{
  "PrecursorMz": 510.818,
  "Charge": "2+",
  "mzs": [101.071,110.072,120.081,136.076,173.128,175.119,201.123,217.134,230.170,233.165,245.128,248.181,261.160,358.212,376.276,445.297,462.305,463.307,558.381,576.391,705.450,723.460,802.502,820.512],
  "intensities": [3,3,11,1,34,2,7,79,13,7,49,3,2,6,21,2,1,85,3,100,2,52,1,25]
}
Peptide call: TVPFLSK[TMT6plex] (high, 99%)
Modifications: a TMT 6/10/11-plex tag on K7
Elemental formula: C46[13C]4H82N9[15N]O12
Calculated mass: 1019.6218 Da
Cleavages seen: 5 of 6
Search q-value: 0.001
Neutral mass: 1019.621 Da
Interpreted peaks: 120.08 immonium F, 173.13 a2, 201.12 b2, 217.13 internal-PF-28, 230.17 cleaved tag, 233.17 internal-FL-28, 245.13 internal-PF, 261.16 internal-FL, 358.21 internal-PFL, 376.28 y1, 445.30 y2-18, 463.31 y2, 558.38 y3-18, 576.39 y3, 705.45 y4-18, 723.46 y4, 802.50 y5-18, 820.51 y5

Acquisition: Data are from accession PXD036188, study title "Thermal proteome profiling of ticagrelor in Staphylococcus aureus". This sample is of Staphylococcus aureus origin. Two-dimensional thermal proteome profiling (temperature and ticagrelor concentration) was used to find proteins whose stability or abundance changes when Staphylococcus aureus lysate or live cells are exposed to the antiplatelet drug ticagrelor. This was part of a study of drug combinations in Gram-positive bacteria, where ticagrelor synergised with cationic antibiotics. Conditions of this sample: tmt mix: ticagrelor doses and temperatures (2D thermal proteome profiling). Enzyme used for proteolysis: trypsin. Mass spectrometer: Q Exactive.